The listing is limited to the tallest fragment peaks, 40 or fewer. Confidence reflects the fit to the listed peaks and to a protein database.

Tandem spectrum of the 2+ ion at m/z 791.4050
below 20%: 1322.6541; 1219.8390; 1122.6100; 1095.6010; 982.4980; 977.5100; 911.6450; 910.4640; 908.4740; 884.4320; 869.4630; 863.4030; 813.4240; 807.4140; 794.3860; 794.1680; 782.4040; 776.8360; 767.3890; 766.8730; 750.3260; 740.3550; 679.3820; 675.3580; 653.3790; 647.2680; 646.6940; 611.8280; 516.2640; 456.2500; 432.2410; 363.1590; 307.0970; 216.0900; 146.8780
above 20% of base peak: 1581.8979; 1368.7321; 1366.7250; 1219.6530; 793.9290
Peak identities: 432.24: y_4+; 807.41: y_7+ +EVF; 908.47: y_8+ +T; 1122.61: y_10+ +LT; 1219.65: y_11+ +P; 1366.73: y_12+ +F; 675.36: y_12-NH3++; 782.40: prec-H2O++
Top candidate: SQFPLTTEVFDGLK (prob. 90%)
Modifications: none; Elemental formula: C73H112N16O23; Calculated monoisotopic mass: 1580.8086 Da; Share of listed intensity explained: 41%; Cleavages seen: 6 of 13; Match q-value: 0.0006; From protein: Uncharacterized protein (PDIGIT_LOCUS3147, A0A9W4XM44); Taxon: Periconia digitata; Precursor neutral mass: 1580.795 Da

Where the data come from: This one is from Periconia digitata. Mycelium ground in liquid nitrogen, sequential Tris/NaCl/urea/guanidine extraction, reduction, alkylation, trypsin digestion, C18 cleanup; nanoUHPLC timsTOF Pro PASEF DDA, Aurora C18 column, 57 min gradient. Sample details: strain: Y3 (CNCM I-4278); material: mycelium. Proteolysis was carried out with trypsin. Instrument used: timsTOF Pro.